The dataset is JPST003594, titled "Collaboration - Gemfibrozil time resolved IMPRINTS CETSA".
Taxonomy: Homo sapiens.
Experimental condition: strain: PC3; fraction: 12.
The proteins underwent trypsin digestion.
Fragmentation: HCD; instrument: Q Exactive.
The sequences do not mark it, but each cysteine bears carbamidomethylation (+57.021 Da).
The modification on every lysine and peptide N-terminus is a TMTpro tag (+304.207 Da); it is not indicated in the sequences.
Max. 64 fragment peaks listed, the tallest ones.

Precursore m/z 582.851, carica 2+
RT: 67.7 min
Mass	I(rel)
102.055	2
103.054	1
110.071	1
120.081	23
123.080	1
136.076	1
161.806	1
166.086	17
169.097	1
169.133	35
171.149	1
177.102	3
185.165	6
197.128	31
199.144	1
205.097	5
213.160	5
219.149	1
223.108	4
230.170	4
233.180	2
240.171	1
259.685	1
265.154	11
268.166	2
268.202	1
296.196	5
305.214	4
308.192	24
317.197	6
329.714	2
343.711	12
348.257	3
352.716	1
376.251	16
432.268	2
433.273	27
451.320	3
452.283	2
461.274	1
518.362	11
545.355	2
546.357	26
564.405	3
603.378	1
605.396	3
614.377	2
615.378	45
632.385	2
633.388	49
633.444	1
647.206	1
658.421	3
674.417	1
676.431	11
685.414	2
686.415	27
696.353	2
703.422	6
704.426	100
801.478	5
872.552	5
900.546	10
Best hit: AGISAPVVF
Confidence: near certain, 99%
PTMs: only the fixed ones | Formula: C49[13C]7H90N10[15N]2O14 | Share of listed intensity explained: 80% | Backbone bonds with an ion: 8 of 8 | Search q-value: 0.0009 | Measured neutral mass: 1163.687 Da | Peptide ends: one end was not made by the enzyme
Labelled peaks:
m/z 166.086: y1
m/z 265.154: y2
m/z 461.274: y4
m/z 376.251: b1
m/z 433.273: b2
m/z 546.357: b3
m/z 633.388: b4
m/z 704.426: b5
m/z 801.478: b6
m/z 900.546: b7
m/z 615.378: b4-H2O
m/z 686.415: b5-H2O
m/z 348.257: a1
m/z 518.362: a3
m/z 605.396: a4
m/z 676.431: a5
m/z 872.552: a7
m/z 169.097: int(AP)
m/z 169.133: int(PV-CO)
m/z 171.149: int(VV-CO)
m/z 197.128: int(PV)
m/z 199.144: int(VV)
m/z 268.166: int(APV)
m/z 296.196: int(PVV)
m/z 120.081: F immonium
m/z 305.214: whole tag